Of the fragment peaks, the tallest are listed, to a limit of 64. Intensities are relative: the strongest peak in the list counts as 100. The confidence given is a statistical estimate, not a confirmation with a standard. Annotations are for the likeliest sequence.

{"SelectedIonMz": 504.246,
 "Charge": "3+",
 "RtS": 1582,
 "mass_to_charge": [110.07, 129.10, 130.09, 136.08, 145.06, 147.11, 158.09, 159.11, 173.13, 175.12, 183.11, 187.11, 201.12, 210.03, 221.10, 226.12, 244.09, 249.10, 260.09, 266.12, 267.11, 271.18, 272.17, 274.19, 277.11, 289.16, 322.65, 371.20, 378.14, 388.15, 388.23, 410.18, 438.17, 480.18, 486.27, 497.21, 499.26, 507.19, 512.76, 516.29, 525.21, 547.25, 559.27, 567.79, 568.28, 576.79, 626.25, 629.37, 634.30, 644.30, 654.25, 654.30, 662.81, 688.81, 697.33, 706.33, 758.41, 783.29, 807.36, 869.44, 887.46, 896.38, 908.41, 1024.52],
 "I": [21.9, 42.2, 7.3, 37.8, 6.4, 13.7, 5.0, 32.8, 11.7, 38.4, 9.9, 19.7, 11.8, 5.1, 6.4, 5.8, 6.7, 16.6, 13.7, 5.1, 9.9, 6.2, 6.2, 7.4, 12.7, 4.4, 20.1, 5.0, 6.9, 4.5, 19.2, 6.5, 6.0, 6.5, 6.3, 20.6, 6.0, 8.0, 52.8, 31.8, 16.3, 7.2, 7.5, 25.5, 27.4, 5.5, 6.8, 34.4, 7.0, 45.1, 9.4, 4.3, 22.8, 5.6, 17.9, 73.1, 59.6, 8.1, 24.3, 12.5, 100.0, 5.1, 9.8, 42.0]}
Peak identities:
110.07	imm(H)
145.06	internal-SG
158.09	y1-NH3
159.11	a2
175.12	y1
187.11	b2
226.12	b3-H2O
244.09	internal-N(deam)Q
249.10	internal-HE-H2O
260.09	internal-SGN(deam)
266.12	internal-QH
267.11	internal-HE
274.19	y2
371.20	y3-NH3
388.15	internal-SGN(deam)Q
388.23	y3
438.17	internal-GN(deam)QH
499.26	y4-NH3
512.76	y8(2+)
516.29	y4
567.79	y9-H2O(2+)
568.28	y9-NH3(2+)
576.79	y9(2+)
629.37	y5
634.30	y10(2+)
654.30	y11-NH3(2+)
662.81	y11(2+)
697.33	y12-H2O(2+)
706.33	y12(2+)
758.41	y6
869.44	y7-H2O
887.46	y7
1024.52	y8
Interpretation: VSGN(deam)QHEELQNVR
Est. probability: 0.95
Also possible: VSGNQ(deam)HEELQNVR - 0.05
PTMs: deamidation on N4 | Monoisotopic mass: 1509.7172 Da | Intensity explained: 65% | Order not fixed by the main ion series: none

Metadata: Sample from Homo sapiens. Sample details: clinical group: histologically normal; time: adult; material: frontal cortex; extract: basic reversed-phase peptide fractionation; method: basic reversed-phase fractionation, LTQ Orbitrap Elite; fraction: 05. Digestion of the proteins employed trypsin. The data were collected using HCD fragmentation.